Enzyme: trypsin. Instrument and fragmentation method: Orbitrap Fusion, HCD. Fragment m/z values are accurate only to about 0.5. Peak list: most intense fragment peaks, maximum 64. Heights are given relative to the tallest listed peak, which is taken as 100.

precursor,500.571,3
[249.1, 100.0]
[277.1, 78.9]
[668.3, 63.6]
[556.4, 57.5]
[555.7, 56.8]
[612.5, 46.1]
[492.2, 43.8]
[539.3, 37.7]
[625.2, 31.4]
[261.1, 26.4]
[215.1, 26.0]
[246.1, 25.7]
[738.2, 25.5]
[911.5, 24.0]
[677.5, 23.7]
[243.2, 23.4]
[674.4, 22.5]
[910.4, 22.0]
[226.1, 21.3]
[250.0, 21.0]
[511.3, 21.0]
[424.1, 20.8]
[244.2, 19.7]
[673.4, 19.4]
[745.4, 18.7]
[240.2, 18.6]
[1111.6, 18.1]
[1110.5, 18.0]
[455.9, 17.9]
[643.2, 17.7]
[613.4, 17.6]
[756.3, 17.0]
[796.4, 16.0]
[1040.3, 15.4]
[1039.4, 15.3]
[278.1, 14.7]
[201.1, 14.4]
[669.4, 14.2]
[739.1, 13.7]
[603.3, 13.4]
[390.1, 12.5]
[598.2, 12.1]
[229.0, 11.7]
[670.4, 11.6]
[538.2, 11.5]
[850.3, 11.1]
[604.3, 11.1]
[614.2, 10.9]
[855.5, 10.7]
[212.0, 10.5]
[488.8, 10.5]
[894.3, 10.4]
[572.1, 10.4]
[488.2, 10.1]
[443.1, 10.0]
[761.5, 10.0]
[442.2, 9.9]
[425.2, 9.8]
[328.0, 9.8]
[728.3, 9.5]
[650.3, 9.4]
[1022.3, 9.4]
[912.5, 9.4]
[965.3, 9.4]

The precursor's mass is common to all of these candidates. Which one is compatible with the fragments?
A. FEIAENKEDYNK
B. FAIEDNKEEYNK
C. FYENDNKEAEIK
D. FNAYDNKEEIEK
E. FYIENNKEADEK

Answer A: FEIAENKEDYNK. b and y ions matched: 14 for A, 5 for B, 7 for C, 4 for D and 4 for E.

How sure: firm, 99%
What each peak is:
ion	m/z
y2-18	243.2
a2	249.1
y2	261.1
b2	277.1
y3	424.1
y7^2+	455.9
y9^2+	555.7
y10^2+	612.5
y5-18	650.3
y5	668.3
y5 iso1	669.4
b11^2+	677.5
y6	796.4
y7	910.4
y9	1110.5